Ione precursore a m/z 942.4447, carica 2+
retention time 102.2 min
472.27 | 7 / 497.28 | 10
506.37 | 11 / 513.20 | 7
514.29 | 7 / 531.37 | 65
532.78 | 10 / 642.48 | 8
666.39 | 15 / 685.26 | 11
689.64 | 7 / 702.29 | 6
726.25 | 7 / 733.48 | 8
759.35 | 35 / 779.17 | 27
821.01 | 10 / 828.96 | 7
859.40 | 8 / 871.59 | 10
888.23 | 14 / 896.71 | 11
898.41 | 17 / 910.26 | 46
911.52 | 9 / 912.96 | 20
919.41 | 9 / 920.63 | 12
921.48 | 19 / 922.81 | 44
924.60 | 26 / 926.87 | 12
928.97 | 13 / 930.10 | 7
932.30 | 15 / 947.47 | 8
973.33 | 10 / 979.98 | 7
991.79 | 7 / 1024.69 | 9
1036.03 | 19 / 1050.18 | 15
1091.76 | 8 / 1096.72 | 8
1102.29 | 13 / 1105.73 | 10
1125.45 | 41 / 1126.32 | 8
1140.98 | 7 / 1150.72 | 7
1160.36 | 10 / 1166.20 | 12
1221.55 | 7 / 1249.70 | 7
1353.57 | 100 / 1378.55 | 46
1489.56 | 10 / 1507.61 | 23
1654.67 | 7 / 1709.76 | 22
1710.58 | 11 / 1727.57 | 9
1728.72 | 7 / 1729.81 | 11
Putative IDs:
1. (+229.16)-FEC(+57.02)IC(+57.02)GELDQIDR [99%]
Formula: C76[13C]4H127N20[15N]O27S2
Theoretical neutral mass: 1882.8756 Da
Bond coverage: 6 of 12
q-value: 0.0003
Order not shown by the fragments: I4-E7, L8-D9, Q10-D12
Ion assignments: b9 (1353.57) | y4 (531.37) | y11 (1378.55) | b7 (1125.45) | y6 (759.35) | y12 (1507.61) | b12 (1709.76) | b5-H2O (921.48) | b3 (666.39) | b2 (506.37) | b12 isotope (1710.58) | y12-H2O (1489.56) | b7 isotope (1126.32) | y11 2+ (689.64) | y4-H2O (513.20) | b8-NH3 (1221.55)

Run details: In terms of species, the sample is from Homo sapiens. Sample conditions: fraction: 18. Enzymatic digestion was performed using trypsin. MS instrument: Orbitrap Fusion Lumos | fragmentation: CID. Fragments were measured at unit resolution, so match them within 0.5 m/z.